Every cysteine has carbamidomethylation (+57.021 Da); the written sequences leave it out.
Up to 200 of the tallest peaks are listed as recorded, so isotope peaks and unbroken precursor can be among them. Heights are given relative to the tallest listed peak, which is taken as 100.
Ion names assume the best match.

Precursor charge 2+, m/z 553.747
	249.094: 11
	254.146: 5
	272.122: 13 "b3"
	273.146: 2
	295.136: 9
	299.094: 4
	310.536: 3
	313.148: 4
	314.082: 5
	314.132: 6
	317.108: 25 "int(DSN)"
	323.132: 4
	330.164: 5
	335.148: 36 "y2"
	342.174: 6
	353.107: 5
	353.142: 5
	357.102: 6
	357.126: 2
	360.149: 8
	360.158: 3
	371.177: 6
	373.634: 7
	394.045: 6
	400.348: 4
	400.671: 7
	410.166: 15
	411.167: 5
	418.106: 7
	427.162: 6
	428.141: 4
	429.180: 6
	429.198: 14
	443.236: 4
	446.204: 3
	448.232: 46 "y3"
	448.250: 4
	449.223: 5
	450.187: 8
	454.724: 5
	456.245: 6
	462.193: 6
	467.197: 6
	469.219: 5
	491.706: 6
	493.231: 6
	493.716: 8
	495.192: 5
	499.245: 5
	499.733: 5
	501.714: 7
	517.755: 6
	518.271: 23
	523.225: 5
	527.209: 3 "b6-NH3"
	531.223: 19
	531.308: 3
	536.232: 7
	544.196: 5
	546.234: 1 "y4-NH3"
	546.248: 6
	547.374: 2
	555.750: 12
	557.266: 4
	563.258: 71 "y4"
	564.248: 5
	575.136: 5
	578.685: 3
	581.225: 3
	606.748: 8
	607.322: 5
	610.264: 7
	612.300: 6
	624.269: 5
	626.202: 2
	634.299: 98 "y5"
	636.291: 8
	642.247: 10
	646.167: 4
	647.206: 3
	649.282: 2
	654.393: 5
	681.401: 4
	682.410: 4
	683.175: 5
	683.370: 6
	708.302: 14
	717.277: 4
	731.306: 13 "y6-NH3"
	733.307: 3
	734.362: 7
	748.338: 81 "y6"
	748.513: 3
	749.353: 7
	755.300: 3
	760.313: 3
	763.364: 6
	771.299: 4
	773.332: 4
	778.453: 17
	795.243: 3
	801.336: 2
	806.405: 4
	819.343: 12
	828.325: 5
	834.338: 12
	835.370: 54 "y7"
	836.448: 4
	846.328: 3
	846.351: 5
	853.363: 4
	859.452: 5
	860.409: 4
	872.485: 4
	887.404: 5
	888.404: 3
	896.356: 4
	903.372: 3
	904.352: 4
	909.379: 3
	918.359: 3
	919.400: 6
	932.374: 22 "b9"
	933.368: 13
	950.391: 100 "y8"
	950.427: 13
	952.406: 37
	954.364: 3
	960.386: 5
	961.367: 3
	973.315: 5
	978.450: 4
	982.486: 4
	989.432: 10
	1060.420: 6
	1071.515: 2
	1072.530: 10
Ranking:
1. GVDSNADICR, secure
Calculated monoisotopic mass: 1105.4822 Da
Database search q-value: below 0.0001
Organism: Caulobacter vibrioides
Order not shown by the fragments: G1-V2

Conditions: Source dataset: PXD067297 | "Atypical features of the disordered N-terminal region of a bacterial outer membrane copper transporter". Species sampled: Caulobacter vibrioides NA1000. Sample conditions: strain: NA1000; medium: PYE. The peptides result from digestion with trypsin. Acquired on timsTOF Pro.